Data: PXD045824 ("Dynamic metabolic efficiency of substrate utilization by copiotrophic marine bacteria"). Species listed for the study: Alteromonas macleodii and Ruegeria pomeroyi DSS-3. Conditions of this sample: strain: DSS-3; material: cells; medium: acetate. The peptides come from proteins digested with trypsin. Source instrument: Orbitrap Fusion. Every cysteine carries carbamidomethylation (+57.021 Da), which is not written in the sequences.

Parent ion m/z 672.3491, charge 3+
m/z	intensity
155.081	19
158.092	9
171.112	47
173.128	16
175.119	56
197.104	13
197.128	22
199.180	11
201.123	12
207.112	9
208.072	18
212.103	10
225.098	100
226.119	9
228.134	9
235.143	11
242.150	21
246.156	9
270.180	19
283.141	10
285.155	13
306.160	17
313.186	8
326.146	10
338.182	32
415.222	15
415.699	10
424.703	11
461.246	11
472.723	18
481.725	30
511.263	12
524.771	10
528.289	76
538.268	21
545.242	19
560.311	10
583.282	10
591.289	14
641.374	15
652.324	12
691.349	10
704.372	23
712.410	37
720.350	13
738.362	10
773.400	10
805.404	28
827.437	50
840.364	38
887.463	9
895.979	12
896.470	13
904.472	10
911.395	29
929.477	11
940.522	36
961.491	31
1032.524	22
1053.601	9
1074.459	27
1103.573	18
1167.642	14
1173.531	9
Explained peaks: 175.119 y1 +R; 246.156 y2 +A; 528.289 y5 +PNA; 641.374 y6 +L; 712.410 y7 +A; 827.437 y8 +D; 940.522 y9 +L; 1053.601 y10 +L; 1167.642 y11 +N; 895.979 y17++; 225.098 b2 +SH; 326.146 b3 +T; 583.282 b6 +SGL; 424.703 b8++ +HQ; 481.725 b9++ +N; 538.268 b10++ +L; 652.324 b12++ +LD; 158.092 y1-NH3; 511.263 y5-NH3; 887.463 y17-NH3++; 283.141 b6-H2O++; 415.699 b8-H2O++; 472.723 b9-H2O++; 197.104 a2; 171.112 internal GL; 212.103 internal PN; 228.134 internal NL
Assignment: SHTSGLHQNLLDALPNAAR - very high, 99%
Mods: none
Calculated mass: 2014.0344 Da
Bond coverage: 12 of 18
Protein: type I site-specific deoxyribonuclease (hsdR, Q5LPW4)
Probable second peptide in the scan: AAVAAGVTEDLTAR (2+), giving 242.150 b3; 313.186 b4; 805.404 y7; 904.472 y8; 961.491 y9; 1103.573 y11